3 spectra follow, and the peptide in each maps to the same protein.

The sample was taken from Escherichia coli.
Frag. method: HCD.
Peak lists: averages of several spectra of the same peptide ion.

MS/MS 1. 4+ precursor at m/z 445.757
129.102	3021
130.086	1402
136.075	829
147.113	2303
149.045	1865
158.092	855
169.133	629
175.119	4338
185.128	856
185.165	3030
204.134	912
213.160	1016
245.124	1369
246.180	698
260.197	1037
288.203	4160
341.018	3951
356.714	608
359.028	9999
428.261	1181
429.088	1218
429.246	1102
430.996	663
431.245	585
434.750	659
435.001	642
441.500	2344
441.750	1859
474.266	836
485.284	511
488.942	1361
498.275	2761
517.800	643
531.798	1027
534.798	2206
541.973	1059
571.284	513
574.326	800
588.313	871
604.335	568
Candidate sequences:
  RVQTARPNRINGEIR [0.99]
Interpreted peaks: 175.119 y1 +R, 288.203 y2 +I, 474.266 y4 +GE, 588.313 y5 +N, 429.246 y7++ +RI, 534.798 y9++ +PN, 541.973 y14+++, 485.284 b4, 356.714 b6++ +AR, 498.275 b13+++, 158.092 y1-NH3, 571.284 y5-NH3, 604.335 y10-NH3++, 531.798 b9-NH3++, 441.500 prec-NH3++++, 441.750 prec-NH3++++ iso1

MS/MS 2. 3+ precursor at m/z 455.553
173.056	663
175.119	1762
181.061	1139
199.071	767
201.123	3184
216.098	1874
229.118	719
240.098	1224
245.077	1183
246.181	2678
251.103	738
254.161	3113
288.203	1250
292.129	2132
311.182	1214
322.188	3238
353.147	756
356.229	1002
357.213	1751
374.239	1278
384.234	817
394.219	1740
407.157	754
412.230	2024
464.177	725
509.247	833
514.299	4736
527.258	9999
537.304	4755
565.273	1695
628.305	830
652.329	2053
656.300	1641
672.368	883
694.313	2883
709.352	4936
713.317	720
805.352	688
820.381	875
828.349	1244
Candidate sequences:
  RPGTDEGDYQVK [0.99]
Interpreted peaks: 246.181 y2 +VK, 374.239 y3 +Q, 537.304 y4 +Y, 652.329 y5 +D, 709.352 y6 +G, 254.161 b2 +RP, 311.182 b3 +G, 412.230 b4 +T, 527.258 b5 +D, 656.300 b6 +E, 713.317 b7 +G, 828.349 b8 +D, 356.229 y3-H2O, 357.213 y3-NH3, 820.381 y7-H2O, 394.219 b4-H2O, 509.247 b5-H2O, 384.234 a4, 628.305 a6, 173.056 GD internal, 245.077 DE internal, 292.129 YQ internal, 407.157 DYQ internal, 464.177 GDYQ internal

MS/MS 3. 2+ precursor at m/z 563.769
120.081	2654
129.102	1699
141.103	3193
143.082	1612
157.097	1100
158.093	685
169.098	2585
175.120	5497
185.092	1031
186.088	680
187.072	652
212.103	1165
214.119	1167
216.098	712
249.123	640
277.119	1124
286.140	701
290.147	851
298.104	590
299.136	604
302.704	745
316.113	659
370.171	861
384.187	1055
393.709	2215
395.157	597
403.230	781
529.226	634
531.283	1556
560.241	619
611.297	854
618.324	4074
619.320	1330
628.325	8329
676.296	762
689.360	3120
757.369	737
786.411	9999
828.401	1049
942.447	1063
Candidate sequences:
  SPNAEPPVC[+57.0215]R [0.99]
Interpreted peaks: 175.120 y1 +R, 628.325 y5, 757.369 y6 +E, 828.401 y7 +A, 942.447 y8 +N, 185.092 b2 +SP, 299.136 b3 +N, 370.171 b4 +A, 158.093 y1-NH3, 611.297 y5-NH3, 676.296 b7-NH3, 157.097 a2

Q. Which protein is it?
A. Translation initiation factor IF-3 (infC, P0A707).

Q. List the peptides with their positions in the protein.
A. RVQTARPNRINGEIR (6-20), SPNAEPPVCR (57-66), RPGTDEGDYQVK (99-110).

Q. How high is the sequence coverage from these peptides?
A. They cover 21% of the protein, 37 of its 180 residues.